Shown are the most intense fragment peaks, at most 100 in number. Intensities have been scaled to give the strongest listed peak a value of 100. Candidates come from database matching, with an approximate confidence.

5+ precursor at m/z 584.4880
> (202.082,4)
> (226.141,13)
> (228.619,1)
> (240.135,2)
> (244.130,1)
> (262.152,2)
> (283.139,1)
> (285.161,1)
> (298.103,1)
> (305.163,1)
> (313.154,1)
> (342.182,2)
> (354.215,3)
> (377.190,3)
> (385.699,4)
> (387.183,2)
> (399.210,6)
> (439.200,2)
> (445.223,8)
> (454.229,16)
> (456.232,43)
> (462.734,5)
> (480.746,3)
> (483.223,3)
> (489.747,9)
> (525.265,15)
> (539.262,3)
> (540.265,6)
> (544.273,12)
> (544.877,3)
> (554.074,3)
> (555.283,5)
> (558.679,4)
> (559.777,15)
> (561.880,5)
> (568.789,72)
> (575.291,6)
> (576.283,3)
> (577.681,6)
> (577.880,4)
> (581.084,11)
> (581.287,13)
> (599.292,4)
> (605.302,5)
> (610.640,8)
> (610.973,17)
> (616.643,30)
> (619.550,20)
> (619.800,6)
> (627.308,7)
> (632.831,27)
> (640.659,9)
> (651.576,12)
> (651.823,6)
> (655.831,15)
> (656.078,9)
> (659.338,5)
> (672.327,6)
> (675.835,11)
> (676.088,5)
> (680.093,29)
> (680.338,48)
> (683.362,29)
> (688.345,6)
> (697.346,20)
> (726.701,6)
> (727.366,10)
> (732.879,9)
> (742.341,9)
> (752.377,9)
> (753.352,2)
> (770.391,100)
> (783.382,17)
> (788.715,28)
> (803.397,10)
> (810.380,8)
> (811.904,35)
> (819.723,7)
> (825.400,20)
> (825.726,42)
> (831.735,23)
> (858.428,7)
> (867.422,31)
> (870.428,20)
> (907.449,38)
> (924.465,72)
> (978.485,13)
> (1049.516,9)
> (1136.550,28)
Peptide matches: {"NSPKQGESDKPQGTAEKSAAHSNLGHSR": "almost certain"}
Mods: none
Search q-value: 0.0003
From protein: Dentin sialophosphoprotein (Dspp, P97399)
Position in protein: 402-429
Order taken from the database: N1-S2, P3-Q5, G6-E7, S8-D9, P11-Q12, G13-T14, S27-R28
Ions assigned: 770.391 [y7] | 924.465 [y18^2] | 568.789 [y11^2] | 456.232 [y4] | 907.449 [y8] | 811.904 [y16^2] | 867.422 [y17-NH3^2] | 616.643 [y18^3] | 683.362 [y6] | 788.715 [y23^3] | 1136.550 [y11] | 632.831 [y12^2] | 697.346 [y13^2] | 454.229 [y8^2] | 525.265 [y10^2] | 559.777 [y11-H2O^2] | 581.287 [precursor-NH3^5 13C] | 978.485 [y9] | 544.273 [y26^5] | 581.084 [precursor-NH3^5] | 803.397 [y16-NH3^2] | 1049.516 [y10] | 489.747 [y9^2] | 752.377 [y7-H2O] | 732.879 [y14^2] | 810.380 [b8-H2O] | 445.223 [y8-H2O^2] | 627.308 [int PKQGES] | 726.701 [y21^3] | 399.210 [y3] | 688.345 [y13-H2O^2] | 555.283 [b5] | 659.338 [y19^3] | 385.699 [y7^2] | 202.082 [b2] | 480.746 [y9-H2O^2] | 354.215 [int PKQ] | 377.190 [y7-NH3^2] | 342.182 [y6^2] | 262.152 [y2] | 439.200 [y4-NH3] | 228.619 [y4^2] | 285.161 [y5^2] | 283.139 [int PQG] | 244.130 [int DK]

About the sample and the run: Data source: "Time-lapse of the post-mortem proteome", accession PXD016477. The sample was sourced from Mus musculus. Recorded for this sample: strain: CBB6F1; material: mandible (dentary); genotype: wild type; treatment: post-mortem at 21 °C; time: 24 h post-mortem. The enzyme used for digestion was trypsin. MS/MS acquired on Q Exactive.